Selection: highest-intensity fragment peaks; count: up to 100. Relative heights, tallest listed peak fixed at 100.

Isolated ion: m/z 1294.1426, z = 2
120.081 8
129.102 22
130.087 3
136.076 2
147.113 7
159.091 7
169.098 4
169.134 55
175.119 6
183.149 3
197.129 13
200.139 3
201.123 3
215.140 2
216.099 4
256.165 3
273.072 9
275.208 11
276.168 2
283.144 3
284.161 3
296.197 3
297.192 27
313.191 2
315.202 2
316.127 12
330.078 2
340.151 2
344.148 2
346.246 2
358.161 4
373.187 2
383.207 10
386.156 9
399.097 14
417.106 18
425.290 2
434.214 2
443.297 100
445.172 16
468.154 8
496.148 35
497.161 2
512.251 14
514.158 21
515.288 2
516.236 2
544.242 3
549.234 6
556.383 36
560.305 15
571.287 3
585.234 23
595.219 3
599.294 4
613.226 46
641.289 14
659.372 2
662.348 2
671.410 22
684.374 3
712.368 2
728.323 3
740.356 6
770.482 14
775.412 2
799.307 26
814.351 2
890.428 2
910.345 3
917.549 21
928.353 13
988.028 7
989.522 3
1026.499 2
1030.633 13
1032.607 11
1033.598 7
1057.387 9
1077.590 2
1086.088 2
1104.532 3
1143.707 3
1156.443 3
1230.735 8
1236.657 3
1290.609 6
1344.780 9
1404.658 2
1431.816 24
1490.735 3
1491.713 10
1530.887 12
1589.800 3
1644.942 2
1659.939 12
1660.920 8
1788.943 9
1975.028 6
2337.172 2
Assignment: C[+39.9949]GESPVWEEVSNSLLFVDIPAKK
Conf.: favoured
Other contenders: none close
Peak annotations:
m/z 120.08: F immonium
m/z 129.10: y1-H2O
m/z 130.09: y1-NH3
m/z 147.11: y1
m/z 159.09: W immonium
m/z 169.10: int PA
m/z 169.13: int PV-CO
m/z 197.13: int PV
m/z 200.14: int AK
m/z 201.12: int SL
m/z 275.21: y2
m/z 284.16: int SPV
m/z 297.19: int PAK
m/z 316.13: int WE
m/z 330.08: b3
m/z 340.15: int EEV-H2O
m/z 346.25: y3
m/z 358.16: int EEV
m/z 383.21: int PVW
m/z 399.10: b4-H2O
m/z 417.11: b4
m/z 425.29: y4-H2O
m/z 443.30: y4
m/z 445.17: int WEE
m/z 496.15: b5-H2O
m/z 512.25: int PVWE
m/z 514.16: b5
m/z 544.24: int VWEE
m/z 556.38: y5
m/z 585.23: a6
m/z 595.22: b6-H2O
m/z 613.23: b6
m/z 641.29: int PVWEE
m/z 671.41: y6
m/z 740.36: int PVWEEV
m/z 770.48: y7
m/z 799.31: b7
m/z 910.35: b8-H2O
m/z 917.55: y8
m/z 928.35: b8
m/z 988.03: y17^2
m/z 1030.63: y9
m/z 1057.39: b9
m/z 1077.59: y19-NH3^2
m/z 1086.09: y19^2
m/z 1143.71: y10
m/z 1156.44: b10
m/z 1230.74: y11
m/z 1344.78: y12
m/z 1431.82: y13
m/z 1530.89: y14
m/z 1659.94: y15
m/z 1788.94: y16
m/z 1975.03: y17

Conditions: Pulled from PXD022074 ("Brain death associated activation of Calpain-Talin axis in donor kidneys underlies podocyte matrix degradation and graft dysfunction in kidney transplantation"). Sampled organism(s): Homo sapiens. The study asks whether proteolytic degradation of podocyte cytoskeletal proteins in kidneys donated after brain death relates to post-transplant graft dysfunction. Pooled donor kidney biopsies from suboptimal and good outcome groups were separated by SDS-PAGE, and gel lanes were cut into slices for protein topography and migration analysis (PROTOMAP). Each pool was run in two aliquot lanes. The sample: run type: fraction series; material: kidney cortex biopsy, pooled; fraction: gel slice 16. Enzyme used for proteolysis: trypsin. Acquisition was done on Q Exactive HF.